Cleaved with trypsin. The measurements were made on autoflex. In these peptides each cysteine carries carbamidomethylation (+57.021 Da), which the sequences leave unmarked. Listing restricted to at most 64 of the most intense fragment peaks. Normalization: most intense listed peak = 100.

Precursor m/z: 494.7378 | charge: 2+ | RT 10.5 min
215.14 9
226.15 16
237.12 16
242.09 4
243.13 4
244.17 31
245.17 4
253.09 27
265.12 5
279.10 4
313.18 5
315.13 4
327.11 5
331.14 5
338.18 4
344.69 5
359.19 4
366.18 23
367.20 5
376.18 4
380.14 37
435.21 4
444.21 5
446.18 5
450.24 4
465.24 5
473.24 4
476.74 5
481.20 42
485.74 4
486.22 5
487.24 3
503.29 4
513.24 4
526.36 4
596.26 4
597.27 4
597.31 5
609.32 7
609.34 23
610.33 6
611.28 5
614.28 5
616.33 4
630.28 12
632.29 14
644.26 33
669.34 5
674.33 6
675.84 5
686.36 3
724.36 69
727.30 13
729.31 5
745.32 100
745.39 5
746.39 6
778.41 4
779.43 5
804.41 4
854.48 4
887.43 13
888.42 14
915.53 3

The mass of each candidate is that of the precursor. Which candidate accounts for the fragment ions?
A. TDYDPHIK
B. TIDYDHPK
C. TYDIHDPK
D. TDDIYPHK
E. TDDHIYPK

Candidate C.

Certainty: 0.99
Matched peaks: 226.15: y2-H2O, 237.12: a2, 244.17: y2, 253.09: HD internal, 265.12: b2, 279.10: YD internal, 359.19: y3, 366.18: DIH internal, 380.14: b3, 435.21: y7-H2O 2+, 444.21: y7 2+, 481.20: DIHD internal, 485.74: parent-H2O 2+, 486.22: parent-NH3 2+, 609.34: y5, 630.28: b5, 724.36: y6, 727.30: b6-H2O, 745.32: b6, 887.43: y7